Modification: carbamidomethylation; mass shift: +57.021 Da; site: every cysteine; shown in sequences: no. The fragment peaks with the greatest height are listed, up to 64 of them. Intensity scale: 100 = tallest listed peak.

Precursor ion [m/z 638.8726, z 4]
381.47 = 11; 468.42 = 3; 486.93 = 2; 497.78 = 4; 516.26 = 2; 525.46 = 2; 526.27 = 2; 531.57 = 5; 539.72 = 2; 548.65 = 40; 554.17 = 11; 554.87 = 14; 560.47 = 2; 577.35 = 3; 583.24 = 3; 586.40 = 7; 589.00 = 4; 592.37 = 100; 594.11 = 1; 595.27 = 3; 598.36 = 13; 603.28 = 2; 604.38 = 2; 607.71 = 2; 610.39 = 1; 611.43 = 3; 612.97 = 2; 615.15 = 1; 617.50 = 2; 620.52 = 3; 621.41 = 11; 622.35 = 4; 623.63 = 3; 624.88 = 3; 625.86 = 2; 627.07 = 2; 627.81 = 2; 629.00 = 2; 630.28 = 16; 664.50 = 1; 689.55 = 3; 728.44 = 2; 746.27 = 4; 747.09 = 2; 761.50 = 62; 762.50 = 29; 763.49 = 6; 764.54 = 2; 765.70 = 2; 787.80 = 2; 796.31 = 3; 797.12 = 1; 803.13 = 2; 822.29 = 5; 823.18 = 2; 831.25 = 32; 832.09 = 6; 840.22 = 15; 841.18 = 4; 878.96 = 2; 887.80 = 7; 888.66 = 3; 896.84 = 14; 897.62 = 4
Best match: TLADKLHTALLSLLTSIPGFVDVK
Probability correct: 0.90
Mods: none
Formula: C118H198N28O34
Precursor error: -0.5 ppm
Bond coverage: 3 of 23
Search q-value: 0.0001
Neutral mass: 2551.461 Da
Order not fixed by the main ion series: T1-L13, L14-S16, P18-K24
What each peak is:
761.50	y7
689.55	b13 2+
840.22	b16 2+
896.84	b17 2+
598.36	b17 3+
831.25	b16-H2O 2+
381.47	y7 2+ or b7-H2O 2+
762.50	y7 isotope

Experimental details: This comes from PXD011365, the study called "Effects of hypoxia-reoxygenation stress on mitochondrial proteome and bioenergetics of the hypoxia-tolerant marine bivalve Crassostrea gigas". Taxon: Magallana gigas. Conditions of this sample: material: gill mitochondria; extract: phosphoprotein-enriched mitochondrial proteins. Protein cleavage by trypsin. Expect fragment mass errors of up to 0.5 m/z.